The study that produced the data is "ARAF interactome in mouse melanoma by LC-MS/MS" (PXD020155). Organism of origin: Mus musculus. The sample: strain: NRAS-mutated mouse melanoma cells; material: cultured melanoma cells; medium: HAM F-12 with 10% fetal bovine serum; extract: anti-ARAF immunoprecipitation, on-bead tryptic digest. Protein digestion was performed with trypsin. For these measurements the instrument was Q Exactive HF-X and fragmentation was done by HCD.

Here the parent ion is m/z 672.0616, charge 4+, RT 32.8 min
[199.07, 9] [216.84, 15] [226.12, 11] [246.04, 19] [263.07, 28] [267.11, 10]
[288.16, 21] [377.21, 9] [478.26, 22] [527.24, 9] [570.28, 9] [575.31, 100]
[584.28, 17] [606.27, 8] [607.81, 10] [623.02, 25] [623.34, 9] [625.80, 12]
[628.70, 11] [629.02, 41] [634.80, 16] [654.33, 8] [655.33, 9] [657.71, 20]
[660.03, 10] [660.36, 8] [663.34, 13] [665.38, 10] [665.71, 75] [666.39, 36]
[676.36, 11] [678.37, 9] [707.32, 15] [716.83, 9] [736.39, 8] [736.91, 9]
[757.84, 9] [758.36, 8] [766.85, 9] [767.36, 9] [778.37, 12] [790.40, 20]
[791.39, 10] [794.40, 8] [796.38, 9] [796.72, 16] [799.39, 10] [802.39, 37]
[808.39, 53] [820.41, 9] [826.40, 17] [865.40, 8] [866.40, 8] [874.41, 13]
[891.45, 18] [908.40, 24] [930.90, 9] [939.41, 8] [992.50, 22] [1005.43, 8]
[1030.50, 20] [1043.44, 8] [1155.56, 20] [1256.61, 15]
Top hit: DM(+15.99)PTGRQPETYHTYTTNTPTTTR
P(correct): 0.90
PTMs: oxidation on M2 | Molecular formula: C112H173N33O42S | Precursor error: +1.4 ppm | Share of listed intensity explained: 34% | Bond coverage: 10 of 22 | Neutral mass: 2684.217 Da
Ion assignments:
[199.07, 9] [b2-CH4SO] [216.84, 15] [none] [226.12, 11] [none] [246.04, 19] [none] [263.07, 28] [b2] [267.11, 10] [none]
[288.16, 21] [y5 2+] [377.21, 9] [y3] [478.26, 22] [y4] [527.24, 9] [none] [570.28, 9] [none] [575.31, 100] [y5]
[584.28, 17] [none] [606.27, 8] [none] [607.81, 10] [none] [623.02, 25] [none] [623.34, 9] [none] [625.80, 12] [none]
[628.70, 11] [none] [629.02, 41] [none] [634.80, 16] [none] [654.33, 8] [none] [655.33, 9] [none] [657.71, 20] [none]
[660.03, 10] [none] [660.36, 8] [none] [663.34, 13] [none] [665.38, 10] [none] [665.71, 75] [none] [666.39, 36] [none]
[676.36, 11] [y6] [678.37, 9] [none] [707.32, 15] [none] [716.83, 9] [none] [736.39, 8] [none] [736.91, 9] [none]
[757.84, 9] [none] [758.36, 8] [none] [766.85, 9] [none] [767.36, 9] [none] [778.37, 12] [none] [790.40, 20] [y7]
[791.39, 10] [none] [794.40, 8] [none] [796.38, 9] [none] [796.72, 16] [none] [799.39, 10] [none] [802.39, 37] [none]
[808.39, 53] [y21 3+] [820.41, 9] [none] [826.40, 17] [none] [865.40, 8] [none] [866.40, 8] [none] [874.41, 13] [none]
[891.45, 18] [y8] [908.40, 24] [none] [930.90, 9] [none] [939.41, 8] [b16-H2O 2+] [992.50, 22] [y9] [1005.43, 8] [b17 2+]
[1030.50, 20] [none] [1043.44, 8] [none] [1155.56, 20] [y10] [1256.61, 15] [y11]